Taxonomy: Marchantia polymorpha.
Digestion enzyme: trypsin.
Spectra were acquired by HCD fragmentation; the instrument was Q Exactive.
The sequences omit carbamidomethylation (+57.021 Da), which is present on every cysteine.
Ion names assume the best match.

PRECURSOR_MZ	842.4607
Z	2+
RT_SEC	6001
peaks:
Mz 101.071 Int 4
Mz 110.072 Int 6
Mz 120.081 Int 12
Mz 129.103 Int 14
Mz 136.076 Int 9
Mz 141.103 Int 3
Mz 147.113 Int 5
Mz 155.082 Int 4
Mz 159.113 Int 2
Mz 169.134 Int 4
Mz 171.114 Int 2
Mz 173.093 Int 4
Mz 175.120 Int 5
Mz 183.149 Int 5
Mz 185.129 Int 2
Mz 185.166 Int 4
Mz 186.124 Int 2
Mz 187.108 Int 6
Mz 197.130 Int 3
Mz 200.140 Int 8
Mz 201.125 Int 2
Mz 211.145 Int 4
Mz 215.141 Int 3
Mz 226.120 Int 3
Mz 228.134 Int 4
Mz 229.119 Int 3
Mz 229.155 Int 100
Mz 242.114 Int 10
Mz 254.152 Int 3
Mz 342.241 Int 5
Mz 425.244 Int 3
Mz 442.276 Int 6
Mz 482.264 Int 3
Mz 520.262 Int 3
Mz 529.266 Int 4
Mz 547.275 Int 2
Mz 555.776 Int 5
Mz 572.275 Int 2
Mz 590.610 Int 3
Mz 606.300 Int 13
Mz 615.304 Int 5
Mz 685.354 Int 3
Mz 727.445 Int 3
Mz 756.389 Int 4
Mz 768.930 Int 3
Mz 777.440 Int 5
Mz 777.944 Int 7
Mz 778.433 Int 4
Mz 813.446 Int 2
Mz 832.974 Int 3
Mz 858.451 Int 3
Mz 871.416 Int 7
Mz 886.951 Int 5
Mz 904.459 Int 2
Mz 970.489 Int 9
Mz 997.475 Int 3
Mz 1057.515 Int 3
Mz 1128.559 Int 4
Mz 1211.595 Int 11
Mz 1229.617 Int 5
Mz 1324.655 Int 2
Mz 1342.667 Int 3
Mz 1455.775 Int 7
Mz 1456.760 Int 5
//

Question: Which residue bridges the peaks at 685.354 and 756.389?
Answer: The spacing comes out at 71.035. That corresponds to alanine (A), residue mass 71.037.

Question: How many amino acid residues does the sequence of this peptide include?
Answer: It has 16 residues.

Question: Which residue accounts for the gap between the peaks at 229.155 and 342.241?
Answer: A difference of 113.086 is observed; it matches leucine or isoleucine (L/I), residue mass 113.084.

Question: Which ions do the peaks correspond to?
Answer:
y2 +PL	229.155
y3 +L	342.241
b2 +KA	200.140
b5 +DEQ	572.275
b6 +L	685.354
b7 +A	756.389
b8 +D	871.416
b9 +V	970.489
b10 +S	1057.515
b10(2+)	529.266
b11 +A	1128.559
b12 +T	1229.617
b12(2+)	615.304
b14 +LL	1455.775
y2-18	211.145
b10-18(2+)	520.262
b11-18(2+)	555.776
b12-18	1211.595
b12-18(2+)	606.300
internal-AT-18	155.082
internal-VS-28	159.113
internal-AT	173.093
internal-LA	185.129
internal-VS	187.108
internal-TL-18	197.130
internal-TL	215.141
immonium Q	101.071

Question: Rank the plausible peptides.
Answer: KADEQLADVSATLLPL, almost certain, 99%

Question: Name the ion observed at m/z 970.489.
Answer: m/z 970.489 = b9; the first 9 residues (KADEQLADV), charge 1+.

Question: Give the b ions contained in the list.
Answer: b2, b5, b6, b7, b8, b9, b10, b11, b12 and b14.